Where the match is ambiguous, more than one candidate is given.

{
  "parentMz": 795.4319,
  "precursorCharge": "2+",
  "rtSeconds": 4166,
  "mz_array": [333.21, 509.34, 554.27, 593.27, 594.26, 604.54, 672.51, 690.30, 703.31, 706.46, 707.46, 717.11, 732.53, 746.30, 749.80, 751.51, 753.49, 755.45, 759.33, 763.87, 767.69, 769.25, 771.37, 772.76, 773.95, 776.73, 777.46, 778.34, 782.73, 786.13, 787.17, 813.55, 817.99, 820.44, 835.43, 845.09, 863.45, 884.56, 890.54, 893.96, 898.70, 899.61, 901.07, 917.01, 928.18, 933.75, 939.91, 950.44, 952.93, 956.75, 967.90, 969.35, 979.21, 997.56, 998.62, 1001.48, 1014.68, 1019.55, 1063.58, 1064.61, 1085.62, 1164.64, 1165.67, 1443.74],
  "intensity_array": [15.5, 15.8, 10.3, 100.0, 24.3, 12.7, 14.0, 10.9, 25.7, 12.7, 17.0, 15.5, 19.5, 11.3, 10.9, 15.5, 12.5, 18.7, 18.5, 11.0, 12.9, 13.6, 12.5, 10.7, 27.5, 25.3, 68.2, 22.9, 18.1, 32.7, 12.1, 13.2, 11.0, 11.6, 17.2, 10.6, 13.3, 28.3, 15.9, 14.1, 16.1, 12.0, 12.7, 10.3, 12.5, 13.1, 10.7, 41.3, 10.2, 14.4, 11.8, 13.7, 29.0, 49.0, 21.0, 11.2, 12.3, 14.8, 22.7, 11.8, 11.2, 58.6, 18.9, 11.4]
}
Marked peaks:
593.27 y4+
1164.64 y9+
997.56 b10+
950.44 y7+
786.13 precursor-H2O++
884.56 b9+
594.26 y4+ isotope
1063.58 y8+
998.62 b10+ isotope
1165.67 y9+ isotope
755.45 b8+
835.43 y6+
509.34 b6-H2O+
333.21 y2+
706.46 y5+
1064.61 y8+ isotope
1443.74 b13+
Sequences that fit:
1) LAAGLTLDEIPYWK, probability 99%
Modifications: none
Calculated mass: 1588.8501 Da
Mass error: -0.5 ppm
Explained intensity: 41%
Cleavages seen: 8 of 13
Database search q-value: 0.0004
Order not shown by the fragments: L1-L5, P11-Y12

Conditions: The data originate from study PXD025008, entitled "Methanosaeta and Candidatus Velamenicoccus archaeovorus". Protease for the digest: trypsin. How were the spectra acquired? On LTQ Orbitrap Velos, using CID. Fragments were measured at unit resolution, so match them within 0.5 m/z.